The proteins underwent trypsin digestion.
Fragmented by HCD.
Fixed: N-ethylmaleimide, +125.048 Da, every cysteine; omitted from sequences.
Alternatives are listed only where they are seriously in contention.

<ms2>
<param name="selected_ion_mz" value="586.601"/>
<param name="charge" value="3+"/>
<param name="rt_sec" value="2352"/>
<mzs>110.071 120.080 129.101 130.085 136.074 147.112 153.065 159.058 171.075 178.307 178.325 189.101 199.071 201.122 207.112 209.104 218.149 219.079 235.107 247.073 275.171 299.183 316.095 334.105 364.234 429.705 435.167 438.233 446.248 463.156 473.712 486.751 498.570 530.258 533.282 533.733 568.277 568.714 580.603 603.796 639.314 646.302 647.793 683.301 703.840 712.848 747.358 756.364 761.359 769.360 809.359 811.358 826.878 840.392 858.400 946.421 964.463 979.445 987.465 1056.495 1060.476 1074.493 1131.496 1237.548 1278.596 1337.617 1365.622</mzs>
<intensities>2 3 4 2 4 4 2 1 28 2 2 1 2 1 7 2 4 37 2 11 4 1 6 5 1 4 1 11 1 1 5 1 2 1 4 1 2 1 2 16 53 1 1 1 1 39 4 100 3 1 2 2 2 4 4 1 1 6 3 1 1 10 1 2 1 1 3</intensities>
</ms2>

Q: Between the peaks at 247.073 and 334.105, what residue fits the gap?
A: The spacing comes out at 87.032. That corresponds to serine (S), residue mass 87.032.

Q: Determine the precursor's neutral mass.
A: The neutral mass is 1756.781 Da, from (m/z − 1.00728) × 3.

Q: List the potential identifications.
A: DMSFAARPAGSNDYGAK
Posterior probability: 99%

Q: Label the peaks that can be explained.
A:
* 120.080 = imm. F
* 129.101 = y1-H2O
* 130.085 = y1-NH3
* 136.074 = imm. Y
* 147.112 = y1
* 201.122 = y2-NH3
* 207.112 = internal SF-CO
* 218.149 = y2
* 219.079 = a2
* 235.107 = internal SF
* 247.073 = b2
* 275.171 = y3
* 299.183 = internal AAR
* 316.095 = b3-H2O
* 334.105 = b3
* 438.233 = y4
* 446.248 = internal FAAR
* 568.277 = y11^2+
* 580.603 = p-H2O^3+
* 603.796 = y12^2+
* 639.314 = y13^2+
* 703.840 = y14-H2O^2+
* 712.848 = y14^2+
* 747.358 = y15-H2O^2+
* 756.364 = y15^2+
* 811.358 = y8
* 979.445 = y10

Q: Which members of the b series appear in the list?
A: b2 and b3.

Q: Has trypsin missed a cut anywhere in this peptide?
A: None were missed.

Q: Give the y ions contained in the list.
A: y1, y2, y3, y4, y8, y10, y11, y12, y13, y14 and y15.

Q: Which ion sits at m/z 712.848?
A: m/z 712.848 is due to y14^2+, that is, the last 14 residues (FAARPAGSNDYGAK), charge 2+.